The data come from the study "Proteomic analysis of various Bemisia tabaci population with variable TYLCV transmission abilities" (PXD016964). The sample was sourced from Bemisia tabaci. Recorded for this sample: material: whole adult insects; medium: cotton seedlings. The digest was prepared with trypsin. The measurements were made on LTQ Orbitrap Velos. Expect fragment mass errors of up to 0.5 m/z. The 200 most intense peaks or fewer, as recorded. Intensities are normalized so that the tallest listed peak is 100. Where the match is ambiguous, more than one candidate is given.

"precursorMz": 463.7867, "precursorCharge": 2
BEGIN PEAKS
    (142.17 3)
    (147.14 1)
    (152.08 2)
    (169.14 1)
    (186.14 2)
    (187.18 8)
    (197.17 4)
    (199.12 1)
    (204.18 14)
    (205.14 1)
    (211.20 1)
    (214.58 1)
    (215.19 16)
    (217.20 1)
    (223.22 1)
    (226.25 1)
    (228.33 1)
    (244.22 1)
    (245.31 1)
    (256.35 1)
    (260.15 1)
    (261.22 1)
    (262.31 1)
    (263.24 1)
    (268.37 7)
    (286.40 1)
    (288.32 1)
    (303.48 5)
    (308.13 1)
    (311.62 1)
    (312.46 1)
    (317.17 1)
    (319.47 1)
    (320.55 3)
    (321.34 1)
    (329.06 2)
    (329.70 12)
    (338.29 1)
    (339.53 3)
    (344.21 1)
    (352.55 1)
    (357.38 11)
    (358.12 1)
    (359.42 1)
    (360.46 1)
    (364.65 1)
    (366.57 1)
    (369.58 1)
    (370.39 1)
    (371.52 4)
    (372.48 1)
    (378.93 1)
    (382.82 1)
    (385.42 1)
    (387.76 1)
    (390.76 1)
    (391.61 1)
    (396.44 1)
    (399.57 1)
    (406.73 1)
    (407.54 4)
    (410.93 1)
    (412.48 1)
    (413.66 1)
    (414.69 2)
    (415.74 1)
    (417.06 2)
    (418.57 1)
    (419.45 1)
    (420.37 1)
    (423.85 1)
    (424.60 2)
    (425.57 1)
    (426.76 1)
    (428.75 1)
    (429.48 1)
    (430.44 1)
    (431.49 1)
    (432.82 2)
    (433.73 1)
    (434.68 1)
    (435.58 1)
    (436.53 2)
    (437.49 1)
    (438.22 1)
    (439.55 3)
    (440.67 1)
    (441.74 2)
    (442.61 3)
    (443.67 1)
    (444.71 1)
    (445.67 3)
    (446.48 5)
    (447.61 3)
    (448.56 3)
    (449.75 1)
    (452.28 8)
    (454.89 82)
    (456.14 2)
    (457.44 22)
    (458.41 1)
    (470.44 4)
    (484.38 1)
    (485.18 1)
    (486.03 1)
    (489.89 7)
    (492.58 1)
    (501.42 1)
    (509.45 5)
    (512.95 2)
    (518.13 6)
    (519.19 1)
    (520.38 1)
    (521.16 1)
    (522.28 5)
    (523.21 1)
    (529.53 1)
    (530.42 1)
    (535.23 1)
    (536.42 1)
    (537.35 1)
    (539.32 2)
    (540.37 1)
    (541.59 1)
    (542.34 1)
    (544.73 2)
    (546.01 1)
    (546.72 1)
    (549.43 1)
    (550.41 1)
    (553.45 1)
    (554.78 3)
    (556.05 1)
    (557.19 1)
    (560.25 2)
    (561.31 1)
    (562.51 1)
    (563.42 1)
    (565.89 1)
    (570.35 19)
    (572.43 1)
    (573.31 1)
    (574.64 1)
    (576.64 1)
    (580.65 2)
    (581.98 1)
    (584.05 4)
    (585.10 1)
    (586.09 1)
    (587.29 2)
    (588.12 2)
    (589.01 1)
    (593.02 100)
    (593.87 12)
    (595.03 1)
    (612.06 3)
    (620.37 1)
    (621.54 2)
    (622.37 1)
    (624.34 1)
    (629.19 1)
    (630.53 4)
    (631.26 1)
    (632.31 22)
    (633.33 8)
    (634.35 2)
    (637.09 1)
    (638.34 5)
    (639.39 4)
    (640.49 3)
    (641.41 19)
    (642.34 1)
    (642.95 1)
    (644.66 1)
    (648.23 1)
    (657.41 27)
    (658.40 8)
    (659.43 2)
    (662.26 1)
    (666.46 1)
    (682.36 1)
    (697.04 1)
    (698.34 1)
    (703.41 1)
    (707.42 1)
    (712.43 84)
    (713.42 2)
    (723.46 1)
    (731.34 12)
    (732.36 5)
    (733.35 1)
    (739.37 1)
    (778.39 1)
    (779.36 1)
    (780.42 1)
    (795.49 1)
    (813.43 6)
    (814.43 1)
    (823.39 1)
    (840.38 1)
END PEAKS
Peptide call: LTAALPVGGK
Match probability: 99%
Modified residues: none
Precursor mass error: -0.9 ppm
Bonds covered: 6 of 9
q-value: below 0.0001
From protein: Reticulon-like protein (BEMITA_LOCUS5823, A0A9P0A5B2)
Residues: 120-129
Measured neutral mass: 925.559 Da
Peaks accounted for:
b2-H2O 197.17
y2 204.18
b2 215.19
b4 357.38
b5-H2O 452.28
precursor-H2O(2+) 454.89
y5 457.44
y5+i 458.41
b5 470.44
y6 570.35
y7 641.41
y7+i 642.34
y8 712.43
y8+i 713.42
y9 813.43
y9+i 814.43